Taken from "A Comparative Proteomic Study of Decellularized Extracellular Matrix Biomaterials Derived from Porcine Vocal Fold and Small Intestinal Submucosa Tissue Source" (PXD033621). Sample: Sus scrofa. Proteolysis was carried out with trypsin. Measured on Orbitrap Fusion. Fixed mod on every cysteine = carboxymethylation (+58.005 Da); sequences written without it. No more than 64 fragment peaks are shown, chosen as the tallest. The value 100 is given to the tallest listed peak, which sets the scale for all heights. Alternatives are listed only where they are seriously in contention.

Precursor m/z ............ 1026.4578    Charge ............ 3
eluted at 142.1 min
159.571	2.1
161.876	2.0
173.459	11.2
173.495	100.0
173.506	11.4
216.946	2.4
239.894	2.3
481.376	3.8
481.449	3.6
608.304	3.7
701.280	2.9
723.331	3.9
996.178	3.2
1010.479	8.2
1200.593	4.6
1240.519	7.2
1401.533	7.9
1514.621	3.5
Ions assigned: y5+ = 608.304, y6+ +D = 723.331, y9+ +SSL = 1010.479, y11+ +N(+0.98)D = 1240.519, y12+ +C = 1401.533, y12++ = 701.280, y13+ +L = 1514.621, b12-H2O+ = 1200.593
Ranked matches:
1. AGQYDGLVELATICALCN(+0.98)DSSLDFNEAK: possible